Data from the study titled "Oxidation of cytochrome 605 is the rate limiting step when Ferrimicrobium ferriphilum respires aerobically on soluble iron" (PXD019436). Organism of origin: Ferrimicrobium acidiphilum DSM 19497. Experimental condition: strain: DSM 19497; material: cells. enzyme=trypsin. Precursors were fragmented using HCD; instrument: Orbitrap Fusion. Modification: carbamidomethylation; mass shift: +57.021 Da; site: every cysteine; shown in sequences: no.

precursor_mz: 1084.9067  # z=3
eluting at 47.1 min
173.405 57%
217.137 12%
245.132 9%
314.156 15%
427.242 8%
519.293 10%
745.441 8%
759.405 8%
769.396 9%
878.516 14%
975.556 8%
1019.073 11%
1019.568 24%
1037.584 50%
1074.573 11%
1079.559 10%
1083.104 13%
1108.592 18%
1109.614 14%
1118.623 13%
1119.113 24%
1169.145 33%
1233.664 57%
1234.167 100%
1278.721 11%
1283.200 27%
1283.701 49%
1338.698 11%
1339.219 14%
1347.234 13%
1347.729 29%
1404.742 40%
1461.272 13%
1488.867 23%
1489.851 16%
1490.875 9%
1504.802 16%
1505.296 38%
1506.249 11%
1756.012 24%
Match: MLSIDQVETAQSGHPGLPLGLAPVAYTLFAR
Estimated probability: 99%
Modifications: none; Monoisotopic mass: 3251.7013 Da; From protein: Transketolase (tkt3, A0A0D8FUT9); Residues: 14-44; Organism: Ferrimicrobium acidiphilum
Peak labels: 217.137 is a2, 245.132 is b2, 314.156 is b3-H2O, 427.242 is b4-H2O, 519.293 is y9++, 769.396 is b7-H2O, 878.516 is y17++, 975.556 is y19++, 1019.073 is y20++, 1019.568 is y9-H2O, 1037.584 is y9, 1074.573 is y21-NH3++, 1083.104 is y21++, 1108.592 is b22++, 1109.614 is y22-H2O++, 1118.623 is y22++, 1169.145 is y23++, 1233.664 is y24++, 1234.167 is y24++ iso1, 1278.721 is y12, 1283.200 is y25++, 1283.701 is y25++ iso1, 1338.698 is y26-NH3++, 1347.234 is y26++, 1347.729 is y26++ iso1, 1404.742 is y27++, 1461.272 is y28++, 1488.867 is y14, 1504.802 is y29++, 1505.296 is y29++ iso1, 1756.012 is y17